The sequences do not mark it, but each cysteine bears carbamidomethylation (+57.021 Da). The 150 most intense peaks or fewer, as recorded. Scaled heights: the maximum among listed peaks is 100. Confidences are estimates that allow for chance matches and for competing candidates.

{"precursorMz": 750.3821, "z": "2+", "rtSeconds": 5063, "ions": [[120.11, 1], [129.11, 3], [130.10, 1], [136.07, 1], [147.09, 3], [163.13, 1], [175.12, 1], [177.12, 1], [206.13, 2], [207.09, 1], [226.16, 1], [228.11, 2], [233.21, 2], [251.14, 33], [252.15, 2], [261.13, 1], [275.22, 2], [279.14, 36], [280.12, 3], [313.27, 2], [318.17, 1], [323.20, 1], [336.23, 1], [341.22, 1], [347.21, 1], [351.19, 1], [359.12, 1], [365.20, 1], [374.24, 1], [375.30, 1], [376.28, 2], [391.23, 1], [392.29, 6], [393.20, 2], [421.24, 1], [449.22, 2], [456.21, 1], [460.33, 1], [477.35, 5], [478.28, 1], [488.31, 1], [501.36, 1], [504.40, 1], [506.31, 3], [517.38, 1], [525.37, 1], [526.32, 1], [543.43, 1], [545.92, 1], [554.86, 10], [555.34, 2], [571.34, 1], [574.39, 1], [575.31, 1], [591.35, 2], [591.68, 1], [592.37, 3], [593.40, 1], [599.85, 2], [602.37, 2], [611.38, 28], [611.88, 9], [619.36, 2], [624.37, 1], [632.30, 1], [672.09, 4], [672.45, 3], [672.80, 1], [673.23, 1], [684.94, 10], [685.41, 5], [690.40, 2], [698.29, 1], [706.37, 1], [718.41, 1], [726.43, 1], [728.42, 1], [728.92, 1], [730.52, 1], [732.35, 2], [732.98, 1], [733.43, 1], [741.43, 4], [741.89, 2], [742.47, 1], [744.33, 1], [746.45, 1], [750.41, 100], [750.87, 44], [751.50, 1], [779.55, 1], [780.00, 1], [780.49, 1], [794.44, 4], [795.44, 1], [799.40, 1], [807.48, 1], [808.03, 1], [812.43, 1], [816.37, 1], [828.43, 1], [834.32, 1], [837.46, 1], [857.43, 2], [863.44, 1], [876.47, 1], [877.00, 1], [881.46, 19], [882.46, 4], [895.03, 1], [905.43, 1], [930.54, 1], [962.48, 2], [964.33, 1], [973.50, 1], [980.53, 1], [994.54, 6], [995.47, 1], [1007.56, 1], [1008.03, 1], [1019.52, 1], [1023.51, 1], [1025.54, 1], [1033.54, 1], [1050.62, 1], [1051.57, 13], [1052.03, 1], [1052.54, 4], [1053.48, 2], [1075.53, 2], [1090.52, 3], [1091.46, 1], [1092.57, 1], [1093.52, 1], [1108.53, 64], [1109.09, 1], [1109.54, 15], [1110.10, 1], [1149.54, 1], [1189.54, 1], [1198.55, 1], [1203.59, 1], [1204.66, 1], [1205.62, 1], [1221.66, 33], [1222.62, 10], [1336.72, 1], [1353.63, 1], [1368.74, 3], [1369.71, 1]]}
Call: MFIGGLSW(+15.99)DTTKK
Match confidence: 90%
Runners-up: none found
PTMs: oxidation on W8; Error: +0.4 ppm; Explained intensity: 52%; Bonds covered: 12 of 12; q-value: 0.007; Protein's organism: Homo sapiens
Identified fragments: 129.11 = y_1-H2O; 147.09 = y_1; 251.14 = a_2; 275.22 = y_2; 279.14 = b_2; 376.28 = y_3; 392.29 = b_3; 393.20 = b_3 13C; 449.22 = b_4; 477.35 = y_4; 478.28 = y_4 13C; 488.31 = b_5-H2O; 506.31 = b_5; 526.32 = y_9^2+; 554.86 = y_10^2+; 591.35 = a_6; 592.37 = y_5; 593.40 = y_5 13C; 611.38 = y_11^2+; 619.36 = b_6; 684.94 = y_12^2+; 741.43 = p-H2O^2+; 794.44 = y_6; 795.44 = y_6 13C; 881.46 = y_7; 882.46 = y_7 13C; 994.54 = y_8; 995.47 = y_8 13C; 1023.51 = b_9; 1051.57 = y_9; 1090.52 = y_10-H2O; 1091.46 = y_10-H2O 13C; 1108.53 = y_10; 1203.59 = y_11-H2O; 1221.66 = y_11; 1222.62 = y_11 13C; 1368.74 = y_12; 1369.71 = y_12 13C

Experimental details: The sample was obtained from Homo sapiens. Peptides were generated by digestion with trypsin. Spectra from Orbitrap Fusion Lumos, fragmentation method HCD. Fragment masses are of low resolution, good to about 0.5 m/z.